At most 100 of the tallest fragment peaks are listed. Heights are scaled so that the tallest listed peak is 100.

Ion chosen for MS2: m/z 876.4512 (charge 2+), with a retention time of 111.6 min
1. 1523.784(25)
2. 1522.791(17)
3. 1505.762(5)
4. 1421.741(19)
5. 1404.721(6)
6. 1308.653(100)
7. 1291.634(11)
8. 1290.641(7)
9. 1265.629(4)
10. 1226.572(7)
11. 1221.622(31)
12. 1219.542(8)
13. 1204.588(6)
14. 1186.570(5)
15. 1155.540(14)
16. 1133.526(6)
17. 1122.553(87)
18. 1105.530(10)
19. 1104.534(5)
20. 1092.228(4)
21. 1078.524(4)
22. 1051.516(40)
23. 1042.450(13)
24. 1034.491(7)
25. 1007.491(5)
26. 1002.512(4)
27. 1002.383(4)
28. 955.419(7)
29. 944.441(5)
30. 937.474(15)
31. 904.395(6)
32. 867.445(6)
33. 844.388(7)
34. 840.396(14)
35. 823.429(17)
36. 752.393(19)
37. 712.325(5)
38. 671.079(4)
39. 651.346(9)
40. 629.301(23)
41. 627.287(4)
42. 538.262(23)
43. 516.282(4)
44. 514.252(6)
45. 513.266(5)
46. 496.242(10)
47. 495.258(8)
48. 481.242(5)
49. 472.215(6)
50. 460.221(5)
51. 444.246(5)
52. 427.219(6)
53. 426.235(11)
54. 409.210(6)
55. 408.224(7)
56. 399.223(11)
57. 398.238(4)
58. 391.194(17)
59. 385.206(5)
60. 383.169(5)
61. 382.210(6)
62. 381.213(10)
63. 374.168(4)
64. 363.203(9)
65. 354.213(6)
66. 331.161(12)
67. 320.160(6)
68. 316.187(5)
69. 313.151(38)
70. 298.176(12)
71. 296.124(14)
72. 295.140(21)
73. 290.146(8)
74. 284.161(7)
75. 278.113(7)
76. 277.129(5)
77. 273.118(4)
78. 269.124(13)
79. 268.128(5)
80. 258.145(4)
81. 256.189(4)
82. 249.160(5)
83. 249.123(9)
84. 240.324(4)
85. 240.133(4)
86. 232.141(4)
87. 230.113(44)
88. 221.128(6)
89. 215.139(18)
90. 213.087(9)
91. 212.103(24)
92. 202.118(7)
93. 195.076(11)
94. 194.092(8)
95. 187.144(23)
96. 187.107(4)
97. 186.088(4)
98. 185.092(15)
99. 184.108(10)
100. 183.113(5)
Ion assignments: 1308.653 is y12, 1122.553 is y10, 230.113 is b2, 1051.516 is y9, 313.151 is b3-H2O, 1221.622 is y11, 1523.784 is y14 M+1, 212.103 is b2-H2O, 538.262 is y4, 752.393 is y6, 1421.741 is y13, 1522.791 is y14, 391.194 is y3, 823.429 is y7, 937.474 is y8, 331.161 is b3, 426.235 is b4-H2O, 1291.634 is y12-NH3, 1105.530 is y10-NH3, 249.123 is int. FT, 651.346 is y5, 213.087 is b2-NH3, 290.146 is y2, 202.118 is a2, 1290.641 is y12-H2O, 1034.491 is y9-NH3, 1404.721 is y13-NH3, 514.252 is b5-NH3, 221.128 is int. FT-CO, 867.445 is parent-H2O++, 1204.588 is y11-NH3, 427.219 is b4-NH3, 513.266 is b5-H2O, 1505.762 is y14-NH3, 444.246 is b4, 1104.534 is y10-H2O, 187.107 is int. SV, 273.118 is y2-NH3, 186.088 is int. AN, 258.145 is int. SVA, 374.168 is y3-NH3, 240.133 is int. SVA-H2O
Top candidate: QTTISVANNATIFTDR - firm, 99%
Molecular formula: C74H122N22O27
Error: +1.6 ppm
Cleavages seen: 13 of 15
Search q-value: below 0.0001
Source protein: Phosphoribosylformylglycinamidine synthase subunit PurQ (purQ, Q8KCS5)
Residues: 117-132
Protein's organism: Chlorobaculum tepidum
Precursor neutral mass: 1750.888 Da
Probably mixed in: TLTFALSDGAM[+15.9949]PGNEGR [z=2] - 215.139 is b2, 232.141 is y2, 316.187 is b3, 629.301 is y6, 904.395 is y9, 1219.542 is y12

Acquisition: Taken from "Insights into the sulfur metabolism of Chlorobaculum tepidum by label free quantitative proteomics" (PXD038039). Sample origin: Chlorobaculum tepidum TLS. Conditions of this sample: material: whole cell lysate; time: 20 hours post incubation. For digestion, trypsin was used. Peptides were fragmented with HCD.